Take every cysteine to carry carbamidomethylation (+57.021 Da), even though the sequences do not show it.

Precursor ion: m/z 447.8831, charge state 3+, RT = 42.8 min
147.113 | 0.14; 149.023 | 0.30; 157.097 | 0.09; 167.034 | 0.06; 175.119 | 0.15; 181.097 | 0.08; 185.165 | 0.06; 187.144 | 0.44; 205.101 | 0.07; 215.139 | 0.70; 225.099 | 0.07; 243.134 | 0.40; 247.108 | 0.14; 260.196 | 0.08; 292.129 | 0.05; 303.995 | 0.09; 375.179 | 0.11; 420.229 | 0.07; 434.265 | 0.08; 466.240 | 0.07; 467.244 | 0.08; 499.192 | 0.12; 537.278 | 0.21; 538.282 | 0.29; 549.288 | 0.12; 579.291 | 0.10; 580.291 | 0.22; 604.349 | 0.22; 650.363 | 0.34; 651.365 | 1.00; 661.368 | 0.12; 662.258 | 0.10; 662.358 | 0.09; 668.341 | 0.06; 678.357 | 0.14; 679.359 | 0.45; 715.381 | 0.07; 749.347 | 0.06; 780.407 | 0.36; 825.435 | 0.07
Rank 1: EYSHYLDSSLK [good]
Modifications: none
Elemental formula: C60H88N14O21
Calculated mass: 1340.6248 Da
Error: +2.0 ppm
Intensity explained: 10%
From protein: DNA polymerase iota (POLI, Q4VE16)
Location: 628-638
Organism: Bos taurus
Measured neutral mass: 1340.627 Da
Stretches of unproven order: E1-H4, Y5-L6
Interpreted peaks: [(147.11, "y1"), (260.20, "y2"), (434.27, "y4"), (549.29, "y5"), (825.44, "y7"), (499.19, "b4-H2O"), (662.26, "b5-H2O")]

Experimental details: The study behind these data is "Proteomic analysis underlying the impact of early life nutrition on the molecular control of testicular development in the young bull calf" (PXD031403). Species: Bos taurus. The sample: material: testes parenchyma. Digestion protease: trypsin. Mass spectrometer: Q Exactive. Fragmentation method: HCD.